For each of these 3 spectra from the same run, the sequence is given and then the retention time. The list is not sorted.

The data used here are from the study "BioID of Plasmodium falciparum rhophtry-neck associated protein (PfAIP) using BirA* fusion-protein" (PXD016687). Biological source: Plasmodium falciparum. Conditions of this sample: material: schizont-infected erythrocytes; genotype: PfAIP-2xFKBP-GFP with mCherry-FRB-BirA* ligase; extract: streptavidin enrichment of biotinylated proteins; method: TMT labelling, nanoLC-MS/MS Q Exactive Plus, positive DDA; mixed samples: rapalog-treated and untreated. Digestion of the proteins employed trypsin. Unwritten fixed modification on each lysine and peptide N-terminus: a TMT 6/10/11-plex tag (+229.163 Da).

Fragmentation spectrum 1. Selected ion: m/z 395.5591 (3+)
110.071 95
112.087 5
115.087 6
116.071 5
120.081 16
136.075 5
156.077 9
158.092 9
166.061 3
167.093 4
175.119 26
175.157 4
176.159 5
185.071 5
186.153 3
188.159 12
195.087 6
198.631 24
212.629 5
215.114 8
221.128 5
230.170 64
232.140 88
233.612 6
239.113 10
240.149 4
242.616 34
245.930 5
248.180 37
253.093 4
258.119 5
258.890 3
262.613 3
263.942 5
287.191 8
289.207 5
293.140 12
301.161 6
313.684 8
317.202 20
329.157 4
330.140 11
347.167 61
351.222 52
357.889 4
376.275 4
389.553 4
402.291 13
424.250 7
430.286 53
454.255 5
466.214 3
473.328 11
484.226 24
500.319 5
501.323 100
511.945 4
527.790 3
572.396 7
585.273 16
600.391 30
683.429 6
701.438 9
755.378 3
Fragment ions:
- 110.071: Imm-H
- 112.087: Imm-R-NH3
- 158.092: y_1-NH3
- 175.119: y_1
- 215.114: y_2-NH3
- 230.170: tag ion
- 232.140: y_2
- 233.612: y_4-H2O++
- 239.113: int(TH)
- 242.616: y_4++
- 253.093: int(HD)
- 289.207: a_1
- 293.140: y_5++
- 317.202: b_1
- 329.157: y_3-H2O
- 330.140: y_3-NH3
- 347.167: y_3
- 389.553: prec-H2O+++
- 402.291: a_2
- 430.286: b_2
- 466.214: y_4-H2O
- 473.328: a_3
- 484.226: y_4
- 501.323: b_3
- 572.396: a_4
- 585.273: y_5
- 600.391: b_4
- 683.429: b_5-H2O
- 701.438: b_5
- 755.378: y_7
Rank 1: SIAVTHDGR - almost certain, 99%
Elution time: 22.3 minutes

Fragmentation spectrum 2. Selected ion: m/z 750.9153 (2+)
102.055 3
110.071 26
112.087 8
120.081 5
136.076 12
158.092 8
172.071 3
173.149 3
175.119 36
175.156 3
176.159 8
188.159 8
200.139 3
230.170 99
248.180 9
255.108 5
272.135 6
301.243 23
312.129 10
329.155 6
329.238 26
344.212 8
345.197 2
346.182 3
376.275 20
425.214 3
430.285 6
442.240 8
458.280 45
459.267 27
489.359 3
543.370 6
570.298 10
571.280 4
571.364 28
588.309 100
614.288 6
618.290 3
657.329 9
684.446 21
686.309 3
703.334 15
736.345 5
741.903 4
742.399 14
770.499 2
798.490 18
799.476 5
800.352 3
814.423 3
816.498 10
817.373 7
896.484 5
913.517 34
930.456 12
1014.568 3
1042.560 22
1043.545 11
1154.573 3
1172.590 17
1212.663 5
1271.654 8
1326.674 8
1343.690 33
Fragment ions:
- 102.055: Imm-E
- 112.087: Imm-R-NH3
- 158.092: y_1-NH3
- 172.071: int(GN)
- 175.119: y_1
- 230.170: tag ion
- 272.135: y_2-NH3
- 301.243: a_1
- 329.155: y_3-NH3
- 329.238: b_1
- 346.182: y_3
- 430.285: a_2
- 442.240: y_4-NH3
- 458.280: b_2
- 459.267: y_4
- 543.370: a_3
- 570.298: y_5-H2O
- 571.280: y_5-NH3
- 571.364: b_3
- 588.309: y_5
- 684.446: b_4
- 686.309: y_6-NH3
- 703.334: y_6
- 741.903: prec-H2O++
- 742.399: prec-NH3++
- 770.499: a_5
- 798.490: b_5
- 800.352: y_7-NH3
- 817.373: y_7
- 896.484: b_6-NH3
- 913.517: b_6
- 930.456: y_8
- 1014.568: a_7
- 1042.560: b_7
- 1043.545: y_9
- 1154.573: y_10-H2O
- 1172.590: y_10
- 1212.663: b_9
Rank 1: VEILNN(deam)ELGNR - almost certain, 99%
Elution time: 73.0 minutes

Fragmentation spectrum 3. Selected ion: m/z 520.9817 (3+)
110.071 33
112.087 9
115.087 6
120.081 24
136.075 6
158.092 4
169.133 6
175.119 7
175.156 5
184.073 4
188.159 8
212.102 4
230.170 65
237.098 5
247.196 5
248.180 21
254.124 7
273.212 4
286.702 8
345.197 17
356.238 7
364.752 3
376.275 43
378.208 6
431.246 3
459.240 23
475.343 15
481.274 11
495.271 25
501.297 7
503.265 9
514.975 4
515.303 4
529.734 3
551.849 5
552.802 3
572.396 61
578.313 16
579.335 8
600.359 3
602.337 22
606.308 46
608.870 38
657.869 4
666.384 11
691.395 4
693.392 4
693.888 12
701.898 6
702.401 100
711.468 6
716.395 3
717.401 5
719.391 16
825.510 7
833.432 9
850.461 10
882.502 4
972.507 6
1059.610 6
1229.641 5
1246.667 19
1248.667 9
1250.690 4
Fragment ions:
- 112.087: Imm-R-NH3
- 120.081: Imm-F
- 230.170: tag ion
- 286.702: y_3++
- 345.197: b_1
- 356.238: y_4-NH3++
- 364.752: y_4++
- 376.275: y_1
- 431.246: a_2
- 459.240: b_2
- 475.343: y_2
- 495.271: b_6++
- 514.975: prec-H2O+++
- 515.303: prec-NH3+++
- 551.849: y_7++
- 572.396: y_3
- 578.313: a_3
- 600.359: y_8-NH3++
- 606.308: b_3
- 608.870: y_8++
- 691.395: a_4
- 711.468: y_4-NH3
- 719.391: b_4
- 825.510: y_5-NH3
- 833.432: b_5
- 972.507: b_6-NH3
Rank 1: DNFINRPVK - almost certain, 99%
Elution time: 47.6 minutes